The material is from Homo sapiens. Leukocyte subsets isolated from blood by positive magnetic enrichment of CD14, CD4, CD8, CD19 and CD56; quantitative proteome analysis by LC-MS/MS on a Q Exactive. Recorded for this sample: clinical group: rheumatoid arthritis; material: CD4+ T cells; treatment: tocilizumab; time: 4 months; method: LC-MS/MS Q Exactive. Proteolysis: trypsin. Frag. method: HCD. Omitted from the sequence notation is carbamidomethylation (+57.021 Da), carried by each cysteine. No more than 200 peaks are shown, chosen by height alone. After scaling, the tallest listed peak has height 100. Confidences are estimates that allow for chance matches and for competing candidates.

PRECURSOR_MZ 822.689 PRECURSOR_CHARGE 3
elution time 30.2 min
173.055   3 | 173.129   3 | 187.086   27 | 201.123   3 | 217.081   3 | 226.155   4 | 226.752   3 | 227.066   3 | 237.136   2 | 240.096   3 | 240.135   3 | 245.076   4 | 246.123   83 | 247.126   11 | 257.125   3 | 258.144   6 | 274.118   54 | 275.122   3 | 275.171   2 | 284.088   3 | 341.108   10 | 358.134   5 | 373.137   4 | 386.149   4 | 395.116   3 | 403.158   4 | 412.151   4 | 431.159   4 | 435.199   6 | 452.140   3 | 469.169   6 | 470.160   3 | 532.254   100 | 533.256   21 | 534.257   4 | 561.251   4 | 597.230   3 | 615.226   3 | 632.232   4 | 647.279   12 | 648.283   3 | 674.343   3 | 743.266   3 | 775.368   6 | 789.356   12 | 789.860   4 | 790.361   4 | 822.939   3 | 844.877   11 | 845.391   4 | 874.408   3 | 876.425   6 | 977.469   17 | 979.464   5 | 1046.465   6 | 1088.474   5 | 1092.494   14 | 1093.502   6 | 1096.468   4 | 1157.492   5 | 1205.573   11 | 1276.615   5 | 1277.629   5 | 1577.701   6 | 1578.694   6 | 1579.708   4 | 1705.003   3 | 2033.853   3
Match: SWEDNQQGDEALDTTKDPCQK picked at isotope +1 [high]
Modified residues: only the fixed ones
Formula: C100H153N29O42S
Calculated monoisotopic mass: 2464.0449 Da
Explained intensity: 77%
Order taken from the database: S1-W2, D4-N5, G8-E10, Q20-K21
Assignments:
| m/z | ion |
|---|---|
| 173.055 | int. GD |
| 217.081 | int. DT |
| 227.066 | int. ED-H2O |
| 245.076 | int. ED |
| 246.123 | a2+ |
| 247.126 | a2+ isotope |
| 257.125 | int. QQ |
| 258.144 | y2-NH3+ |
| 274.118 | b2+ |
| 275.122 | b2+ isotope |
| 275.171 | y2+ |
| 358.134 | int. DNQ |
| 386.149 | int. PCQ |
| 403.158 | b3+ |
| 435.199 | y3+ |
| 532.254 | y4+ |
| 533.256 | y4+ isotope |
| 534.257 | y4+ 2nd isotope |
| 632.232 | b5+ |
| 647.279 | y5+ |
| 648.283 | y5+ isotope |
| 743.266 | b6-NH3+ |
| 775.368 | y6+ |
| 789.356 | y14++ |
| 789.860 | y14++ isotope |
| 790.361 | y14++ 2nd isotope |
| 844.877 | y15-NH3++ |
| 876.425 | y7+ |
| 977.469 | y8+ |
| 1092.494 | y9+ |
| 1093.502 | y9+ isotope |
| 1096.468 | y19++ |
| 1205.573 | y10+ |
| 1276.615 | y11+ |
| 1277.629 | y11+ isotope |
| 1577.701 | y14+ |
| 1578.694 | y14+ isotope |
| 1579.708 | y14+ 2nd isotope |